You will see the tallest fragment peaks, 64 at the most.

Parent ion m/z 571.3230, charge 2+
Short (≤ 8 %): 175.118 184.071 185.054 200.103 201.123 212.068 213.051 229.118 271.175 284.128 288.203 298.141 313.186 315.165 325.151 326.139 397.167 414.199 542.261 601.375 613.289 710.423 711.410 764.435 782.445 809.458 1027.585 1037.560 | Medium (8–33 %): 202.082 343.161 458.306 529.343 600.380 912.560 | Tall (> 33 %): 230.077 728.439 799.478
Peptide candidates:
1. NDIAQAAGLLR, probability 0.99
Molecular formula: C48H84N16O16 | Monoisotopic mass: 1140.6251 Da | Error: +5.5 ppm | Cleavages seen: 9 of 10 | Species: Cannabis sativa | Neutral mass: 1140.631 Da
Assigned peaks: y1 = 175.12; y2 = 288.20; y4 = 458.31; y5 = 529.34; y6 = 600.38; y7 = 728.44; y8 = 799.48; y9 = 912.56; y10 = 1027.59; b2 = 230.08; b3 = 343.16; b4 = 414.20; b5 = 542.26; b6 = 613.29; y2-NH3 = 271.18; y7-NH3 = 711.41; y8-NH3 = 782.45; b2-H2O = 212.07; b2-NH3 = 213.05; b3-H2O = 325.15; b4-NH3 = 397.17; a2 = 202.08; a3 = 315.17; internal-AQ = 200.10; internal-DI-CO = 201.12; internal-DI = 229.12; internal-IAQ = 313.19

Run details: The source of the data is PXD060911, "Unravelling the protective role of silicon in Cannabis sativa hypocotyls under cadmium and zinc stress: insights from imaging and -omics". Sample species: Cannabis sativa. About 50 mg hypocotyl lysed (PreOmics iST), homogenized, sequentially extracted into 3 cell wall protein fractions, Bradford quantified, 50 µg digested (iST); nanoLC (Eksigent NanoLC-425) coupled to TripleTOF 6600+. The sample: material: hypocotyl; treatment: cadmium + silicon. The proteins had been digested by trypsin. Instrument used: TripleTOF 6600. Fragmentation used: CID.